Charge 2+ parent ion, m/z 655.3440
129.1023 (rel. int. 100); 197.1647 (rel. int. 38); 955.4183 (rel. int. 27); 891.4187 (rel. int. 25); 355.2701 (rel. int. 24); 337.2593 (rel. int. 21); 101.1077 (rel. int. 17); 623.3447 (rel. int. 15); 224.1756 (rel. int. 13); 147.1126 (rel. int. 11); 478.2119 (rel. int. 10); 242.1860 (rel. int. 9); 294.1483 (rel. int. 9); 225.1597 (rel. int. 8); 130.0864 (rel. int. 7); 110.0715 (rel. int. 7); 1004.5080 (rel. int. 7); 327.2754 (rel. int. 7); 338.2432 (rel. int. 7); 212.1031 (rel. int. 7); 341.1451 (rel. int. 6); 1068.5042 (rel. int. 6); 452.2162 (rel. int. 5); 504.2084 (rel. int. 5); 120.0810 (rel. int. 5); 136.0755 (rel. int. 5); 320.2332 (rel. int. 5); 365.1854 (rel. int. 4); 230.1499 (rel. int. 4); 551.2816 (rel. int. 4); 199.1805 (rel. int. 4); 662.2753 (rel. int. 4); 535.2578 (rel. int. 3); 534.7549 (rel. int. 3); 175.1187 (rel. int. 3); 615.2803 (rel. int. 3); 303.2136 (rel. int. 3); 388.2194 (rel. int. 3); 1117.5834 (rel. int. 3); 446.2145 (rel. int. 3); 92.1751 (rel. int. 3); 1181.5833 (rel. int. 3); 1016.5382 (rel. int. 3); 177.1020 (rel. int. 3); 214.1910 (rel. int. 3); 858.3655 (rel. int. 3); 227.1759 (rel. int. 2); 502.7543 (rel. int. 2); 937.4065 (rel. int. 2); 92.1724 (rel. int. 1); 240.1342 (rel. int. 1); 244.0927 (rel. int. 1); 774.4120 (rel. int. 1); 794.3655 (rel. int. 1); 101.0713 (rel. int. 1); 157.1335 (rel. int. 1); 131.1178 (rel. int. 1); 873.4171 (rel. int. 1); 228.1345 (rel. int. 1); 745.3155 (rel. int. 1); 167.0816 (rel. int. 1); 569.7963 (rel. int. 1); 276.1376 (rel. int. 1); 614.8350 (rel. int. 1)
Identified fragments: {"y1": 147.1126, "y2": 294.1483, "y3": 365.1854, "y4": 452.2162, "y5": 615.2803, "y7": 858.3655, "y8": 955.4183, "y8^2+": 478.2119, "y9": 1068.5042, "y9^2+": 534.7549, "y10": 1181.5833, "b2": 242.1860, "b3": 355.2701, "b9": 1016.5382, "y1-H2O": 129.1023, "y1-NH3": 130.0864, "y2-CH4SO": 230.1499, "y2-H2O": 276.1376, "y4-CH4SO": 388.2194, "y5-CH4SO": 551.2816, "y7-CH4SO": 794.3655, "y8-CH4SO": 891.4187, "y8-H2O": 937.4065, "y8-CH4SO^2+": 446.2145, "y9-CH4SO": 1004.5080, "y9-CH4SO^2+": 502.7543, "y10-CH4SO": 1117.5834, "b2-H2O": 224.1756, "b2-NH3": 225.1597, "b3-H2O": 337.2593, "b3-NH3": 338.2432, "a1": 101.1077, "a2": 214.1910, "a3": 327.2754, "parent-CH4SO^2+": 623.3447, "internal LL-CO": 199.1805, "internal PN": 212.1031, "internal LL": 227.1759, "internal NE": 244.0927, "internal PNE": 341.1451, "internal PNEY": 504.2084, "internal PNEYSA": 662.2753, "Y immonium": 136.0755, "y9^2+ isotope": 535.2578}
Peptide: KLLPNEYSAM[+15.9949]K, probability 99%
Chemical formula: C58H96N14O18S
Calculated mass: 1308.6748 Da
Error: -1.0 ppm
Matched intensity: 83%
Bond coverage: 9 of 10
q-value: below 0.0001
Source protein: Exported protein (VSAL_I0881, B6EHY7)

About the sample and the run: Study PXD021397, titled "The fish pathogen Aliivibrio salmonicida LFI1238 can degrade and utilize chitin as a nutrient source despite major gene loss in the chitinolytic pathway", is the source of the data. Taxonomy: Aliivibrio salmonicida LFI1238. Experimental condition: strain: LFI1238; medium: minimal medium with 1% beta-chitin as sole carbon source; time: mid-exponential phase. For digestion, trypsin was used. Spectra from Q Exactive, fragmentation method HCD.